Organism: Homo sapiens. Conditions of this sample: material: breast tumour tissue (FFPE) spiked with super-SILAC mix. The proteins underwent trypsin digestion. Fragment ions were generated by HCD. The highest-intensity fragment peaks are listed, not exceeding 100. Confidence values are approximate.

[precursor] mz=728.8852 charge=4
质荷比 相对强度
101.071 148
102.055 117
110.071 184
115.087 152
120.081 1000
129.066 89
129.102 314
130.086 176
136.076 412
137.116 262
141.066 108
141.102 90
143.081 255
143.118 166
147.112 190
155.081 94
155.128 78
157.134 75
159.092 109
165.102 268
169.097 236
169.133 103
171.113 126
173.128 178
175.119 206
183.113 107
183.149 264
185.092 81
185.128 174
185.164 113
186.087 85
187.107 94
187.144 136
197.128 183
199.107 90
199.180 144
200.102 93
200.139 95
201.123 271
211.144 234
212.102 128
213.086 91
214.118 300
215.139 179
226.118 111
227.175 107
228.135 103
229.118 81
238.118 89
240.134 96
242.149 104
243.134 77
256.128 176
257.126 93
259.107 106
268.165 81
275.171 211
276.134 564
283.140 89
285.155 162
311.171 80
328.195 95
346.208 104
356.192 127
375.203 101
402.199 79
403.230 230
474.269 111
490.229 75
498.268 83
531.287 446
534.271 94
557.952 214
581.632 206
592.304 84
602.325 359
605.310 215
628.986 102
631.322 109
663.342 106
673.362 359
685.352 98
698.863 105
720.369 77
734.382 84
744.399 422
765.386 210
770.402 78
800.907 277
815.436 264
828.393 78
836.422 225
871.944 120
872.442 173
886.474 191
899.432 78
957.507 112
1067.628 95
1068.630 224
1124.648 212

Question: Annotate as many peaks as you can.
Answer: 147.112 [y1 +K], 275.171 [y3 +GA], 346.208 [y4 +A], 403.230 [y5 +G], 474.269 [y6 +A], 531.287 [y7 +G], 602.325 [y8 +A], 673.362 [y9 +A], 744.399 [y10 +A], 815.436 [y11 +A], 886.474 [y12 +A], 957.507 [y13 +A], 276.134 [b2 +FQ], 375.203 [b3 +V], 490.229 [b4 +D], 765.386 [b15++], 800.907 [b16++ +A], 836.422 [b17++ +A], 871.944 [b18++ +A], 129.102 [y1-H2O], 130.086 [y1-NH3], 200.139 [y2-H2O], 201.123 [y2-NH3], 328.195 [y4-H2O], 259.107 [b2-NH3], 685.352 [b6-NH3], 186.087 [int GAG], 200.102 [int AAG], 214.118 [int AAA], 257.126 [int AGAG], 285.155 [int AAAA], 101.071 [imm(Q)], 102.055 [imm(E)], 120.081 [imm(F)], 872.442 [b18++ M+1]

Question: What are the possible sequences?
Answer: FQVDLVSENAGRAAAAAAAAAAAAAAAGAGAGAK (prob. 99%)